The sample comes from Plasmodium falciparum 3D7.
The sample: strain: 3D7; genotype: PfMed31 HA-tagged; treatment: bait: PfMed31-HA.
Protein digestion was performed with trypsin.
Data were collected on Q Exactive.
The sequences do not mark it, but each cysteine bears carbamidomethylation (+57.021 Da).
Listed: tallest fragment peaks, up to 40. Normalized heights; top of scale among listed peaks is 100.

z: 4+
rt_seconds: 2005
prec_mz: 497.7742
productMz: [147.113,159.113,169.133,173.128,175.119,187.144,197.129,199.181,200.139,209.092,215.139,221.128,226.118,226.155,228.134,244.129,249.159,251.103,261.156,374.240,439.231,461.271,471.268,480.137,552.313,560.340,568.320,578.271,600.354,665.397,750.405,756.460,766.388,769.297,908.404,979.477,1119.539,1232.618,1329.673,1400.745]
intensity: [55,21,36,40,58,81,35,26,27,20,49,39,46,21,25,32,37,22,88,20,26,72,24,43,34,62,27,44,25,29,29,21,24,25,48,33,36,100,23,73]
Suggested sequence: ITILEGENVPKPVVSINK + a calcium ion in place of two protons (+37.947 Da) (site open)
Confidence in the match: 90%
Organism: Plasmodium falciparum
Precursor neutral mass: 1987.068 Da
Assigned peaks:
- y1+, 147.113
- a2+, 187.144
- b2-H2O+, 197.129
- internal-IN-CO, 200.139
- b2+, 215.139
- internal-PK, 226.155
- internal-IN, 228.134
- y2-NH3+, 244.129
- y2+, 261.156
- y3+, 374.240
- y4+, 461.271
- y5+, 560.340
- y7+, 756.460
- b8+, 908.404
- b11+, 1232.618
- b12+, 1329.673